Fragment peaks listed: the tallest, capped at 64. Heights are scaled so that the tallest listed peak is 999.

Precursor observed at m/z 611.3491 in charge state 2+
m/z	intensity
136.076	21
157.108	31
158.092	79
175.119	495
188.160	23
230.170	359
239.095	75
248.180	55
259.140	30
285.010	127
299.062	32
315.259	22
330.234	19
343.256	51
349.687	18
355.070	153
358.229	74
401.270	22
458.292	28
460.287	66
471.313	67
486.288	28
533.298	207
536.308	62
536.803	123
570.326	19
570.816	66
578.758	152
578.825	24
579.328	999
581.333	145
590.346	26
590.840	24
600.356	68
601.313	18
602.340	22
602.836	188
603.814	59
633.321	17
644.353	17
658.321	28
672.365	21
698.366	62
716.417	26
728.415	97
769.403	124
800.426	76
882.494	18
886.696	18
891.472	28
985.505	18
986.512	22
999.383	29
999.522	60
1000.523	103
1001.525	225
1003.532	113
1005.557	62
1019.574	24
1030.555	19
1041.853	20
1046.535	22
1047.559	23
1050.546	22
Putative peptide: (+229.16)-IQEQYRR
Certainty: high, 95%
Elemental formula: C50[13C]4H89N16[15N]O15
Calculated monoisotopic mass: 1220.6829 Da
Intensity explained: 29%
Protein: Ferrochelatase, mitochondrial (FECH, P22830)
Ions assigned: {"y1": 175.119, "cleaved tag": 230.170, "parent-NH3++": 602.836, "b4": 728.415, "y1-NH3": 158.092, "b3": 600.356, "b2": 471.313, "b1": 343.256, "y1-H2O": 157.108, "b5": 891.472, "parent-H2O++": 602.340, "a1": 315.259, "immonium Y": 136.076, "b6-NH3": 1030.555}

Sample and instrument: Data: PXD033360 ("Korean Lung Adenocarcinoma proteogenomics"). Derived from Homo sapiens. Sample details: material: lung tissue; clinical group: never-smoker lung adenocarcinoma without EGFR or ALK alteration; extract: tryptic peptides, high-pH reversed-phase fraction, global proteome; fraction: 12. The enzyme used for digestion was trypsin. Note that the data were acquired on Q Exactive with HCD fragmentation.